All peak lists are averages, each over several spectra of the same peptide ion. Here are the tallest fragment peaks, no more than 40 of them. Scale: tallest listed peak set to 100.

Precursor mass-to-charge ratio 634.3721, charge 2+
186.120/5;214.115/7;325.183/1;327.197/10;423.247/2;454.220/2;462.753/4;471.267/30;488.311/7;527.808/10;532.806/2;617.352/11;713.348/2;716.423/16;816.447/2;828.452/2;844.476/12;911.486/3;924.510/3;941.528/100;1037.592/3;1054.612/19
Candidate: NVLPQVESLLR
Confidence: 0.99
Also possible: -
Elemental formula: C56H98N16O17; Explained intensity: 94%; Cleavages seen: 6 of 10
Assignments: 488.311 -> y4, 617.352 -> y5, 716.423 -> y6, 844.476 -> y7, 941.528 -> y8, 471.267 -> y8^2, 1054.612 -> y9, 527.808 -> y9^2, 214.115 -> b2, 327.197 -> b3, 462.753 -> y8-NH3^2, 1037.592 -> y9-NH3, 186.120 -> a2, 325.183 -> internal-PQV, 454.220 -> internal-PQVE

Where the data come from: Sample: Zea mays. Ion dissociation was performed by CID.